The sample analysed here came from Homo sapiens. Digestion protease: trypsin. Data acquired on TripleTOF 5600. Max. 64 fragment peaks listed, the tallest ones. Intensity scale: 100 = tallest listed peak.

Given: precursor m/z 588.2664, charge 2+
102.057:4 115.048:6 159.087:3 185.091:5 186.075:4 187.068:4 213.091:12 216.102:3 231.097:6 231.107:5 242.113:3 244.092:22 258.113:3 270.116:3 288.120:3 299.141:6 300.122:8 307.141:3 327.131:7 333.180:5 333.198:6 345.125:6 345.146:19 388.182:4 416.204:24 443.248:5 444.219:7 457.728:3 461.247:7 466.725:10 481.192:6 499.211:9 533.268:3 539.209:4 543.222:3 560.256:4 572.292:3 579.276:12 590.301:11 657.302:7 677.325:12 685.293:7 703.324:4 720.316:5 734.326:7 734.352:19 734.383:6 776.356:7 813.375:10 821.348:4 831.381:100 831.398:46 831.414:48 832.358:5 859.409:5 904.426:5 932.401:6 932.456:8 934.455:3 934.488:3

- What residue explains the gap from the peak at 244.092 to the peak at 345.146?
  They sit 101.054 apart, and that matches threonine (T) (residue mass 101.048).

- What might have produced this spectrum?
  GGETPGSEQWK
How sure: 99%

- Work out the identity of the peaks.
  - 333.20: y2
- 461.25: y3
- 590.30: y4
- 677.33: y5
- 734.35: y6
- 831.40: y7
- 416.20: y7^2
- 932.46: y8
- 466.73: y8^2
- 115.05: b2
- 244.09: b3
- 345.15: b4
- 499.21: b6
- 444.22: y3-NH3
- 572.29: y4-H2O
- 813.38: y7-H2O
- 457.73: y8-H2O^2
- 327.13: b4-H2O
- 216.10: a3
- 579.28: prec-H2O^2
- 231.10: internal ET
- 242.11: internal PGS
- 288.12: internal GET
- 685.29: internal PGSEQW